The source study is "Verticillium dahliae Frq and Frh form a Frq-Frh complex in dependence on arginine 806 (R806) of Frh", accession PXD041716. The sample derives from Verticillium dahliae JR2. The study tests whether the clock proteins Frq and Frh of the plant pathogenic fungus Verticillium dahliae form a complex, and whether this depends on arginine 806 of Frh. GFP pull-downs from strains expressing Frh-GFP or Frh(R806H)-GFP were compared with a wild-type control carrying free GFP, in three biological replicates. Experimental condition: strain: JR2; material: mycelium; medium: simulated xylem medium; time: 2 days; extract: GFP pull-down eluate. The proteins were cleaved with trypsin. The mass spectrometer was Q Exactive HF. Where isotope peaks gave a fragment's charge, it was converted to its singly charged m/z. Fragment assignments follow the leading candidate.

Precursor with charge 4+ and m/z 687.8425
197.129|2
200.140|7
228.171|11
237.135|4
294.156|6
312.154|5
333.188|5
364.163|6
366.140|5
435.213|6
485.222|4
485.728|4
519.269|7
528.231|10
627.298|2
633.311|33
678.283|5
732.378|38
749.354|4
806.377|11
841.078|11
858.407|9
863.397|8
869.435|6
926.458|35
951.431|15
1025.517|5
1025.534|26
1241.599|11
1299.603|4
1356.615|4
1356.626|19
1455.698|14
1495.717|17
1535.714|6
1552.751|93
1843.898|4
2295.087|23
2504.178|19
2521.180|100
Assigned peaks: {"int(PV)": 197.13, "b2": 228.17, "int(VH[+57.0215])": 294.16, "int(PVD)": 312.15, "y3": 333.19, "int(PEH)": 364.16, "y4": 519.27, "int(PVDTD)": 528.23, "int(PVDTDV)": 627.30, "y5": 633.31, "int(PEHANE)": 678.28, "y6": 732.38, "y14^2": 858.41, "y7": 926.46, "y8": 1025.53, "y10": 1241.60, "y11": 1356.63, "y12": 1455.70, "y13-NH3": 1535.71, "y13": 1552.75, "y15": 1843.90, "y19": 2295.09, "y21-NH3": 2504.18, "y21": 2521.18}
Proposed sequence: VKPEHANEKYPVDTDVH[+57.0215]VNWTGR
Confidence: 0.70
Measured neutral mass: 2747.341 Da